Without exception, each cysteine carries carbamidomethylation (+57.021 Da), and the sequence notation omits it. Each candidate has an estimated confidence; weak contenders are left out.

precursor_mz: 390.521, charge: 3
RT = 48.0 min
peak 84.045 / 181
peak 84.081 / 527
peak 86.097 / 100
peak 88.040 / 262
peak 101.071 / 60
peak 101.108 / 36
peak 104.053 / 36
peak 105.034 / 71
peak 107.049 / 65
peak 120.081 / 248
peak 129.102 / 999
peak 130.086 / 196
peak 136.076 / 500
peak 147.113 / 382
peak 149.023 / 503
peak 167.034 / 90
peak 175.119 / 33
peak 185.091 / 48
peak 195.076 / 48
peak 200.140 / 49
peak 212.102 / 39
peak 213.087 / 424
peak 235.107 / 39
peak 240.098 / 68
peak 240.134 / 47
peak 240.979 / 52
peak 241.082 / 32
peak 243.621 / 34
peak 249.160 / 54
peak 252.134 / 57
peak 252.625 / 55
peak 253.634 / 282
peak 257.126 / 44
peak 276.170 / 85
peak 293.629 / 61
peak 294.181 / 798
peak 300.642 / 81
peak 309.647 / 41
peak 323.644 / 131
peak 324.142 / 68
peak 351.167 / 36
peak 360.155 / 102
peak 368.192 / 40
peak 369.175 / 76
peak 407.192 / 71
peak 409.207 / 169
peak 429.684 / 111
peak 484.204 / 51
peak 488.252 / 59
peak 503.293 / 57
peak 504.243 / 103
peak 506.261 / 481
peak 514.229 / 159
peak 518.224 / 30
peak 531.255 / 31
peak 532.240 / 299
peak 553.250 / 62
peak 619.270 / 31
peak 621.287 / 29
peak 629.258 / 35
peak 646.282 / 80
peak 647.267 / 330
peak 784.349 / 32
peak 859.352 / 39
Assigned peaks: 129.102 = y1-H2O, 294.181 = y2, 84.081 = imm K-NH3, 136.076 = imm Y, 506.261 = y4, 213.087 = DP internal, 147.113 = y1, 647.267 = b5-NH3, 532.240 = b4-NH3, 253.634 = y4(2+), 88.040 = imm D, 120.081 = imm F, 130.086 = y1-NH3, 84.045 = imm E-H2O, 409.207 = y3, 323.644 = b5-H2O(2+), 429.684 = b7-H2O(2+), 504.243 = KYDP internal, 360.155 = PDF internal, 276.170 = y2-H2O, 646.282 = b5-H2O, 369.175 = b3-NH3, 407.192 = KYD internal, 240.098 = b2-H2O, 101.071 = a1, 488.252 = y4-H2O, 185.091 = b3-NH3(2+), 368.192 = b3-H2O, 859.352 = b7-NH3, 101.108 = imm K, 784.349 = y6, 241.082 = b2-NH3, 531.255 = b4-H2O, 621.287 = y5
First choice: QEKYDPDFK
Match confidence: very strong, 99%
Next best: -
Chemical formula: C53H76N12O18
Monoisotopic mass: 1168.5401 Da
Backbone bonds with an ion: 6 of 8
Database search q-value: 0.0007
Taxon: Drosophila melanogaster
Order taken from the database: Q1-K3

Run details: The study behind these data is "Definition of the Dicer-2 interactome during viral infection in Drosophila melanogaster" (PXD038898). The sample is from Drosophila melanogaster. The study maps in vivo protein partners of Dicer-2 in adult fruit flies by anti-GFP immunoprecipitation and mass spectrometry. Dicer-2 null flies complemented with wild-type, helicase-mutant or RNase III-mutant GFP::Dicer-2 were compared with control lines (wild-type and GFP-expressing) after mock (TRIS) or Drosophila C virus injection, in triplicate. Conditions of this sample: material: whole adult flies; extract: anti-GFP immunoprecipitate. Digestion protease: trypsin. MS instrument: Q Exactive.